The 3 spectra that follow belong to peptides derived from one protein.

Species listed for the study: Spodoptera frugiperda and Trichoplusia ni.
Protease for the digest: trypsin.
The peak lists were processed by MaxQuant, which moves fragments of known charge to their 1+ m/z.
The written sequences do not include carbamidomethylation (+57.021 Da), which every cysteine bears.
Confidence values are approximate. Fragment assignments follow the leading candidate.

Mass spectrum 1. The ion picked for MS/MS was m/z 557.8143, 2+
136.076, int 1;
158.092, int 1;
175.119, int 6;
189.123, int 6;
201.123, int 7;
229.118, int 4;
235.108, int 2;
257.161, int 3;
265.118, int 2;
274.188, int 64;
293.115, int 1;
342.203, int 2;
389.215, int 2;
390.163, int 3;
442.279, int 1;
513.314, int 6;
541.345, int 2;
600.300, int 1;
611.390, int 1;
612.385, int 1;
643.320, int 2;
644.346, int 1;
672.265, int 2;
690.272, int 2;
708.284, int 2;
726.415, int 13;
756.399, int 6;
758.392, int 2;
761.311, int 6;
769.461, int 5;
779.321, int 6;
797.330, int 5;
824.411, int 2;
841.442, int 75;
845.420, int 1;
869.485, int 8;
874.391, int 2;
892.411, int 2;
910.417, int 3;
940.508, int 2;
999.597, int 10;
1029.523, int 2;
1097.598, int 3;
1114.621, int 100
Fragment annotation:
158.092 y1-NH3
175.119 y1
201.123 a2
229.118 b2
257.161 y2-NH3
274.188 y2
342.203 b3
389.215 y3
611.390 b5
643.320 y5-NH3
726.415 b6
756.399 y6-NH3
824.411 b7-NH3
841.442 b7
869.485 y7-NH3
940.508 b8
999.597 y8
1114.621 precursor
Peptide matches: {"DILLRDDVR": "99%"}

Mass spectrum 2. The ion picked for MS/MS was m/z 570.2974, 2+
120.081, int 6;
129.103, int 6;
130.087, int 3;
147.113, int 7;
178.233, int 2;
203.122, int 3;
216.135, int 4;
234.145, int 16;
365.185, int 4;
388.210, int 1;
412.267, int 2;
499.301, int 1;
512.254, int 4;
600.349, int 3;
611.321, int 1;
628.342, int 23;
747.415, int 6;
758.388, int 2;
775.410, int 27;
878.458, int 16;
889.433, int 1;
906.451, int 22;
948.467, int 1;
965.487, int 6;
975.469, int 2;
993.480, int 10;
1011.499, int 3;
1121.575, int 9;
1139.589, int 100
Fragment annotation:
120.081 imm. F
129.103 y1-H2O
130.087 y1-NH3
147.113 y1
216.135 y2-H2O
234.145 y2
365.185 y3
388.210 b7^2+
412.267 b4
499.301 b5
512.254 y4
600.349 a6
611.321 b6-NH3
628.342 b6
747.415 a7
758.388 b7-NH3
775.410 b7
878.458 a8
889.433 b8-NH3
906.451 b8
965.487 a9
975.469 b9-H2O
993.480 b9
1139.589 precursor
Peptide matches: {"RAAISEFMSK": "99%"}

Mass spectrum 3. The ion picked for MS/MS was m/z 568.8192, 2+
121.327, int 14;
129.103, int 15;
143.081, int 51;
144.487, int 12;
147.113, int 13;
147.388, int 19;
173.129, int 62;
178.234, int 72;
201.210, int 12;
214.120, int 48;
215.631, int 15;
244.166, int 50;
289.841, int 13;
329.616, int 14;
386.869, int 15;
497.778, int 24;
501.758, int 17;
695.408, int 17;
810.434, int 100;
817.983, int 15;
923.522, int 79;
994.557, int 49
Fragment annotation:
129.103 y1-H2O
143.081 b2
147.113 y1
214.120 b3
497.778 y9^2+
695.408 y6
810.434 y7
923.522 y8
994.557 y9
Peptide matches: {"AAALDLYSGKK": "99%"}

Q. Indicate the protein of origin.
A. Atlastin-like isoform X1 (LOC113501762, A0A7E5WDP5, Trichoplusia ni).

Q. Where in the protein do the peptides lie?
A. DILLRDDVR (35-43), AAALDLYSGKK (379-389), RAAISEFMSK (718-727).

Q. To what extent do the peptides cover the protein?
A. 4% of the protein: 30 of 770 residues.